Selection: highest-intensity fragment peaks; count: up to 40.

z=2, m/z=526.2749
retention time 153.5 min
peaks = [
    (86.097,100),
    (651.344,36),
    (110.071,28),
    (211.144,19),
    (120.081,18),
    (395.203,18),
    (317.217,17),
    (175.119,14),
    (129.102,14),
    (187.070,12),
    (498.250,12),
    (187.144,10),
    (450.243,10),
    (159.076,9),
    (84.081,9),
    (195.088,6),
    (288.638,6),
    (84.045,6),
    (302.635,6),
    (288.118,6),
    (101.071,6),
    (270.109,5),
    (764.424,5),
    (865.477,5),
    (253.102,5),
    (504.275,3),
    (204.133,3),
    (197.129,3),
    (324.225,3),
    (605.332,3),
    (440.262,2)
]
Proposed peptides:
* GETLFDTLR	0.99
Modifications: none
Calculated mass: 1050.5346 Da
Error: +0.6 ppm
Backbone bonds with an ion: 5 of 8
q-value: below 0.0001
Source protein: Aspartate carbamoyltransferase catalytic subunit (pyrB, Q88D30)
Protein positions: 100-108
Measured neutral mass: 1050.535 Da
Residues whose order the peaks leave open: G1-E2, D6-L8
Ion assignments: 86.10 L/I immonium, 651.34 y5, 120.08 F immonium, 175.12 y1, 187.07 b2, 159.08 a2, 84.05 E-H2O immonium, 288.12 b3, 270.11 b3-H2O, 764.42 y6, 865.48 y7, 504.28 y4

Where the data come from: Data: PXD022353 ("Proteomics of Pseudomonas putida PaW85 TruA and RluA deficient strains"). Derived from Pseudomonas putida KT2440. The proteins were cleaved with trypsin. The instrument was LTQ Orbitrap XL.